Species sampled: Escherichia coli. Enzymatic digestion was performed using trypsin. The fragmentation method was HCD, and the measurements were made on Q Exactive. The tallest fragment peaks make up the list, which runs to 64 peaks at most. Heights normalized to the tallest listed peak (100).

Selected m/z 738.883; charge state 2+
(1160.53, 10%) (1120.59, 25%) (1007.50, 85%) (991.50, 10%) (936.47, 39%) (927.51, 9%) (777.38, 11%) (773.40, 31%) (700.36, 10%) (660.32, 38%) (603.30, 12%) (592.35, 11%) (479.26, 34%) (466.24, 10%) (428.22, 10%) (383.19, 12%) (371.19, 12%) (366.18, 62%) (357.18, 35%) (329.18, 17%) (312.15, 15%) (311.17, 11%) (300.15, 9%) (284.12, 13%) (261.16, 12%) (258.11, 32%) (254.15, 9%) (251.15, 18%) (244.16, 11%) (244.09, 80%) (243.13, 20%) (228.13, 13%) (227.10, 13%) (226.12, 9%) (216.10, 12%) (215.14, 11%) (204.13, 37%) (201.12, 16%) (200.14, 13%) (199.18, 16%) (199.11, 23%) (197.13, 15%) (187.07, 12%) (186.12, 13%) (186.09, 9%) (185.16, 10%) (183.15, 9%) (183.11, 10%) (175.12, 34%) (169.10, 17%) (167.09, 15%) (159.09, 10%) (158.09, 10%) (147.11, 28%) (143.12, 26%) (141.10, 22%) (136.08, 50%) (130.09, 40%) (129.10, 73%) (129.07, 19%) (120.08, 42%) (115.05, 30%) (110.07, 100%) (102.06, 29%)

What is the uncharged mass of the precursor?
A neutral mass of 1475.751 Da follows from (m/z − 1.00728) × 2.

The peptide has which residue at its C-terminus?
Arginine (R)

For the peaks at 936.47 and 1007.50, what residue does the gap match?
Peak-to-peak difference 71.03; matches alanine (A), residue mass 71.04.

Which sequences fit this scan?
1. GGELIAYLGHYQR: 0.99

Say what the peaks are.
imm. E at 102.06, imm. H at 110.07, b2 at 115.05, imm. Y at 136.08, y1-NH3 at 158.09, y1 at 175.12, a3 at 216.10, b3 at 244.09, int. GEL at 300.15, a4 at 329.18, b4 at 357.18, y3 at 466.24, y4 at 603.30, y5 at 660.32, y6 at 773.40, y7 at 936.47, y8 at 1007.50, y9 at 1120.59

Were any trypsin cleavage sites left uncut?
Zero.